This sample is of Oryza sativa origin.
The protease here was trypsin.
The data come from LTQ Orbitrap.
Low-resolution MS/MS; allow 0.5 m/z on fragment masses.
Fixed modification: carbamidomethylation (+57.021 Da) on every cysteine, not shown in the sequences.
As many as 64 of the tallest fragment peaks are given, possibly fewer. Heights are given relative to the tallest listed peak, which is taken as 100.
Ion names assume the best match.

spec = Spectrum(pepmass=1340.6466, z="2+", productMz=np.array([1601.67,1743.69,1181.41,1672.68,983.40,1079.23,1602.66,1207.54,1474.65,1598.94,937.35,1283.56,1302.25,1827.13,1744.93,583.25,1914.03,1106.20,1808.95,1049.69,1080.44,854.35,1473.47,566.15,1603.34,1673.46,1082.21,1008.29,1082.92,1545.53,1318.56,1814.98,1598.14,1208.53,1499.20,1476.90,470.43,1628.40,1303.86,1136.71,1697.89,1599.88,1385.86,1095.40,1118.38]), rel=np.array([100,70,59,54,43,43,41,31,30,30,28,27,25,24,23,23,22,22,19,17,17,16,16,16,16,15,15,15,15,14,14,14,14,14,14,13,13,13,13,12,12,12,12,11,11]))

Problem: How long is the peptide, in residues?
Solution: Peptide length = 25 residues.

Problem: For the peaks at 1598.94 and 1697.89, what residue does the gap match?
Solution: The residue mass of valine (V) is 99.07, which matches the gap of 98.95.

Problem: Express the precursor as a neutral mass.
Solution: The neutral mass is 2679.279 Da, from (m/z − 1.00728) × 2.

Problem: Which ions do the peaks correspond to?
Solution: y8 = 854.35; y9 = 983.40; y10 = 1082.21; y11 = 1181.41; y13 = 1473.47; y15 = 1601.67; y16 = 1672.68; y17 = 1743.69; y18 = 1814.98; y20^2 = 1049.69; y21^2 = 1106.20; y24^2 = 1283.56; b5 = 583.25; b8 = 937.35; b9 = 1008.29; b10 = 1079.23; b12 = 1207.54; b15 = 1598.94; b16 = 1697.89; b18 = 1914.03; b5-NH3 = 566.15; b11-H2O = 1118.38; b13-H2O = 1318.56; b17-H2O = 1808.95; b12 isotope = 1208.53; b15 isotope = 1599.88; y15 isotope = 1602.66

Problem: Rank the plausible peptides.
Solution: NPEEIPWAAAGAEYVVESTGVFTDK
Probability correct: 0.99
Alternatives: -

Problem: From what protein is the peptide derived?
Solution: Glyceraldehyde-3-phosphate dehydrogenase 3, cytosolic (GAPC3, Q6K5G8), residues 83 to 107.